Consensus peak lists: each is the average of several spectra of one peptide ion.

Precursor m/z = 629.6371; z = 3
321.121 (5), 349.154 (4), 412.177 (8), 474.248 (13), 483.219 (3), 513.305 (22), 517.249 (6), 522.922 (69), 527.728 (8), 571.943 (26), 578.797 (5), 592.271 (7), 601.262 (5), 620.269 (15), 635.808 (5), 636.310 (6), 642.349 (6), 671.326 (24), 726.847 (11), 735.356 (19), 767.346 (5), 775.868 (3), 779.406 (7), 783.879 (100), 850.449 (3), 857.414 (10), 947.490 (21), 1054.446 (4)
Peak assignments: 513.305 is y5, 642.349 is y6, 779.406 is y7, 850.449 is y8, 947.490 is y9, 474.248 is y9^2, 635.808 is y12^2, 671.326 is y13^2, 735.356 is y14^2, 783.879 is y15^2, 522.922 is y15^3, 857.414 is y16^2, 571.943 is y16^3, 321.121 is b2, 726.847 is y14-NH3^2, 412.177 is int PQAD, 483.219 is int PQADA, 620.269 is int PQADAH, 636.310 is y12^2 iso1
Sequence: [Acetyl]-MFPQADAHPAHEPLAGR
Confidence: secure, 99%
Also possible: n/a
Chemical formula: C83H123N25O24S
Monoisotopic mass: 1885.8894 Da
Bonds covered: 10 of 16
Residues whose order the peaks leave open: D6-H8, P13-R17

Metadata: Sampled organism(s): Zea mays. Peptides were fragmented with CID.